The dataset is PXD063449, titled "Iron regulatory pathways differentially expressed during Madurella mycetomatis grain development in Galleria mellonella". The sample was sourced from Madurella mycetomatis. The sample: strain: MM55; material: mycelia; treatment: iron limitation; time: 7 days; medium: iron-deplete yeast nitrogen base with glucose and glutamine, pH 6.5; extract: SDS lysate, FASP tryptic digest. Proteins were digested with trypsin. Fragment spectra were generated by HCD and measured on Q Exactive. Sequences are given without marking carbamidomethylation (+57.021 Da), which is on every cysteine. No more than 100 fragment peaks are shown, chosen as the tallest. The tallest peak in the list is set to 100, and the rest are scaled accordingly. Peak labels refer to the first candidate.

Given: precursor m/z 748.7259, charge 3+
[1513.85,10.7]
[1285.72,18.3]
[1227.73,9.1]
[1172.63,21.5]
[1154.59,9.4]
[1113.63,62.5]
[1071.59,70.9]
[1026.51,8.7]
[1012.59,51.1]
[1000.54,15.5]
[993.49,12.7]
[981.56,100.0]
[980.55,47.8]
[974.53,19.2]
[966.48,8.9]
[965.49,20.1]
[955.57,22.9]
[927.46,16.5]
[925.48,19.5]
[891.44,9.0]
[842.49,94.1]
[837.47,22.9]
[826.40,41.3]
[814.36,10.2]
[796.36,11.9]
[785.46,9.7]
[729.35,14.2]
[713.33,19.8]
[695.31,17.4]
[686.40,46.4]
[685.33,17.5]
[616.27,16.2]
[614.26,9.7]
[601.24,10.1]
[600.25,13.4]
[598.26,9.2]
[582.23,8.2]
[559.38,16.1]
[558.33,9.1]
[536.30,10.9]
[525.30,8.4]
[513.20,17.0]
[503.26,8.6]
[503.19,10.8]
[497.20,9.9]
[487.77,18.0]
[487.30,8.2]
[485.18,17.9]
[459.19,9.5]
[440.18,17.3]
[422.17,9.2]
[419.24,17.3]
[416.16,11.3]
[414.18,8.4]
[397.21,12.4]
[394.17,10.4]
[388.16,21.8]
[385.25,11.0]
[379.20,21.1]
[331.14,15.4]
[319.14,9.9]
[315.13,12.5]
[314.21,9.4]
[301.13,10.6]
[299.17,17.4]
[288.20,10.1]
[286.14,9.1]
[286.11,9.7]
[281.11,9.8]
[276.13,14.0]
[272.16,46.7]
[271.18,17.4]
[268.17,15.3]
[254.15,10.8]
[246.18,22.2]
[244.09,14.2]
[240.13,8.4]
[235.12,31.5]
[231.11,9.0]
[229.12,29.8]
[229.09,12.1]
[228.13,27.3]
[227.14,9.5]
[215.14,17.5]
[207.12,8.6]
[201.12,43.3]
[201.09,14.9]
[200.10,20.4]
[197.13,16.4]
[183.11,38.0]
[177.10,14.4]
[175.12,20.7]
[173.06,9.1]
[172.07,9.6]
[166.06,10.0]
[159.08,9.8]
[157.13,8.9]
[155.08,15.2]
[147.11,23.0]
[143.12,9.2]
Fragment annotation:
147.11 y1
201.12 a2
229.12 b2
246.18 y2
286.14 b3
419.24 y7^2+
440.18 b5-NH3
487.77 y8^2+
497.20 b6-NH3
536.30 y9^2+
559.38 y5
837.47 y7
974.53 y8
1071.59 y9
1172.63 y10
1285.72 y11
Suggested sequence: LDGGNGFAGAVITPHYDSLLVK
Certainty: 90%
Not ruled out: none found
Theoretical neutral mass: 2243.1586 Da; Explained intensity: 20%; From protein: Pyruvate carboxylase (MMYC01_202948, A0A175WCZ7); Location: 410-431; Organism: Madurella mycetomatis; Precursor neutral mass: 2243.156 Da